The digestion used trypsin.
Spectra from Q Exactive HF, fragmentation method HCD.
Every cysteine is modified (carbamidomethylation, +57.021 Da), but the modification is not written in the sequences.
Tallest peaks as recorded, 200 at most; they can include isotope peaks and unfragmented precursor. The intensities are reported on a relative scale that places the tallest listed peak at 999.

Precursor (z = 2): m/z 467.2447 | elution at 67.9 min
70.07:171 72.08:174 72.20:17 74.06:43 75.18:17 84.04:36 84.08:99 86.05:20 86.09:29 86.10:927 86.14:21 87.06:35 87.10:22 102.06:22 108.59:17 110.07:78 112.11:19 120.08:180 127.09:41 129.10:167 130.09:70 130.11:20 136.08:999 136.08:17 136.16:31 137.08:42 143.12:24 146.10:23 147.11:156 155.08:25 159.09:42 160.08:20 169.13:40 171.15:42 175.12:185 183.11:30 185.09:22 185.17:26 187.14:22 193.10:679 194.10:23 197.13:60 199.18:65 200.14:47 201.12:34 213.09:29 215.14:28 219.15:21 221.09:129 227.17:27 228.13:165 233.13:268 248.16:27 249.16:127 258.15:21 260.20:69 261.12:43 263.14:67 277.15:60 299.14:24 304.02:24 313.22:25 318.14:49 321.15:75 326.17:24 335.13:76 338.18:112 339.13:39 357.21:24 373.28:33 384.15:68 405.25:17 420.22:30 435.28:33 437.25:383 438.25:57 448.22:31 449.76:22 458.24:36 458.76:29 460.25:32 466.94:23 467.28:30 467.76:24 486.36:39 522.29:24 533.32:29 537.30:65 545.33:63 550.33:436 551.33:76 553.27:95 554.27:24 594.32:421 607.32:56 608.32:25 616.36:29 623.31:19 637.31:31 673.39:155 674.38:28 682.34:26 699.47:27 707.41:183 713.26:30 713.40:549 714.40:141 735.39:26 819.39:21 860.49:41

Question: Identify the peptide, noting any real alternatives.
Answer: GYYLVYR, 0.95

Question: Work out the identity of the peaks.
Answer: 72.08 (imm V), 86.10 (imm L/I), 87.10 (imm L/I+i), 136.08 (imm Y), 137.08 (imm Y+i), 175.12 (y1), 193.10 (a2), 194.10 (a2+i), 221.09 (b2), 249.16 (internal YL-28), 263.14 (internal VY), 277.15 (internal YL), 321.15 (y2-17), 338.18 (y2), 384.15 (b3), 420.22 (y3-17), 437.25 (y3), 438.25 (y3+i), 458.24 (parent-18^2), 550.33 (y4), 551.33 (y4+i), 713.40 (y5), 714.40 (y5+i)